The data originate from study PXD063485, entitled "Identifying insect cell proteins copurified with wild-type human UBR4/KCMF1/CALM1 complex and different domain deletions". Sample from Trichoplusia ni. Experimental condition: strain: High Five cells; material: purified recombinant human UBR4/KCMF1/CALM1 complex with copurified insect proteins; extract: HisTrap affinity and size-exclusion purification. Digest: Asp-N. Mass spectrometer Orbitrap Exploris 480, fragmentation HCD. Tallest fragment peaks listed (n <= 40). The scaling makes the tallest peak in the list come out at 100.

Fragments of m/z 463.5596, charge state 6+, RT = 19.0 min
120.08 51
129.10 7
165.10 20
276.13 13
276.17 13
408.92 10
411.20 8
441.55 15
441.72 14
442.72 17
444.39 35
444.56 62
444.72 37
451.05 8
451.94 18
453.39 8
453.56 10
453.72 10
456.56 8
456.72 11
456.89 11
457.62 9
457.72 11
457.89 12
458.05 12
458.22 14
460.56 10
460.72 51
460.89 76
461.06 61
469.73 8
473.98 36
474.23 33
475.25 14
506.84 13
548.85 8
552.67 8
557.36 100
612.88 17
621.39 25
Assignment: DNRNRVENRDRAESDKERMETR (60%)
Measured neutral mass: 2775.314 Da
Ion assignments: y2 (276.17), y6++ (411.20), y7++ (475.25), y21^6 (444.39), b7++ (442.72), precursor-H2O^6 (460.56), precursor-NH3^6 (460.72), y21^6 isotope (444.56), y21^6 2nd isotope (444.72), precursor-NH3^6 isotope (460.89), precursor-NH3^6 2nd isotope (461.06)